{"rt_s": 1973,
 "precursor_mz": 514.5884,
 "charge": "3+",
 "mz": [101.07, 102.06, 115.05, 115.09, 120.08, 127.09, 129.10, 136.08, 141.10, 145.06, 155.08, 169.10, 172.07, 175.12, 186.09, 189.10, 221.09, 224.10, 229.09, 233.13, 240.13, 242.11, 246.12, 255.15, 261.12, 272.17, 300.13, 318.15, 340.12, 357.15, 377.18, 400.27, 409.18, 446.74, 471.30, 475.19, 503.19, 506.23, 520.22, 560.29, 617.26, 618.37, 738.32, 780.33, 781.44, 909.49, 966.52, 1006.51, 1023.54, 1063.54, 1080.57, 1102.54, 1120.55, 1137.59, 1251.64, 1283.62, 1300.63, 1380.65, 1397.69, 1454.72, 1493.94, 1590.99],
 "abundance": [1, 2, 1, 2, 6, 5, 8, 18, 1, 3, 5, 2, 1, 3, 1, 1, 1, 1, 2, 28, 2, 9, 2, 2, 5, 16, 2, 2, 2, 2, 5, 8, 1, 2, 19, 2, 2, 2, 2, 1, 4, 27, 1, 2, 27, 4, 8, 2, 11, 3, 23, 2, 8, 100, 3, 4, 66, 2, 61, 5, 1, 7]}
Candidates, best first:
- SGPYGGGGQYFAKPR (prob. 0.99)
Monoisotopic mass: 1540.7423 Da
Explained intensity: 89%
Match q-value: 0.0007
Observed mass: 1540.743 Da
Ions assigned: 175.12 (y1); 272.17 (y2); 400.27 (y3); 471.30 (y4); 618.37 (y5); 781.44 (y6); 909.49 (y7); 966.52 (y8); 1023.54 (y9); 1080.57 (y10); 1137.59 (y11); 1300.63 (y12); 1397.69 (y13); 1454.72 (y14); 145.06 (b2); 242.11 (b3); 255.15 (y2-NH3); 446.74 (y7-NH3 2+); 1006.51 (y9-NH3); 1063.54 (y10-NH3); 1120.55 (y11-NH3); 1283.62 (y12-NH3); 1380.65 (y13-NH3); 224.10 (b3-H2O); 115.05 (GG internal); 127.09 (GP-CO internal); 155.08 (GP internal); 172.07 (GGG internal); 186.09 (GQ internal); 221.09 (YG internal); 229.09 (GGGG internal); 233.13 (PY-CO internal); 261.12 (PY internal); 300.13 (GGGQ internal); 318.15 (GPY internal); 101.07 (Imm-Q); 120.08 (Imm-F); 136.08 (Imm-Y)

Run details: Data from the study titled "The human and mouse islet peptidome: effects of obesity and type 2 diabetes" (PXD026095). Species in the dataset: Homo sapiens and Mus musculus. No protease digestion was performed before the peptides were measured. Measured on Q Exactive.